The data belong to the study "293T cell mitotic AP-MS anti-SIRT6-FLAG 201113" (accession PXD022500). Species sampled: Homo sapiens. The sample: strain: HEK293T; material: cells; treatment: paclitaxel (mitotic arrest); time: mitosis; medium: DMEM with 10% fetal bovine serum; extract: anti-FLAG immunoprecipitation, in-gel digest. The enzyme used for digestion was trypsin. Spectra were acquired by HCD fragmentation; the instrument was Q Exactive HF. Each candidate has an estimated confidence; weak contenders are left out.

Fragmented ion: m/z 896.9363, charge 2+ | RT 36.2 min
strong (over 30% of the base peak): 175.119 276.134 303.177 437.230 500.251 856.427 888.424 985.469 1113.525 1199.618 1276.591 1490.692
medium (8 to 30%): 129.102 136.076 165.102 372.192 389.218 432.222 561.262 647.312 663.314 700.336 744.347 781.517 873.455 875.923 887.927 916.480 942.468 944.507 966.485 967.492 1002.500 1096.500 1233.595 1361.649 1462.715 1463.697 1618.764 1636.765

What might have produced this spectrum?
[Gln->pyro-Glu]-QLFQYQEGVREEQR [99%]

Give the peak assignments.
175.119: y1, 303.177: y2, 432.222: y3, 561.262: y4, 873.455: y7, 437.230: y7^2, 1002.500: y8, 647.312: y10^2, 372.192: b3, 500.251: b4, 663.314: b5, 1361.649: b11, 1490.692: b12, 1618.764: b13, 700.336: y5-NH3, 856.427: y7-NH3, 985.469: y8-NH3, 1113.525: y9-NH3, 1276.591: y10-NH3, 887.927: parent-H2O^2, 888.424: parent-NH3^2, 276.134: int(FQ), 389.218: int(LFQ), 136.076: imm Y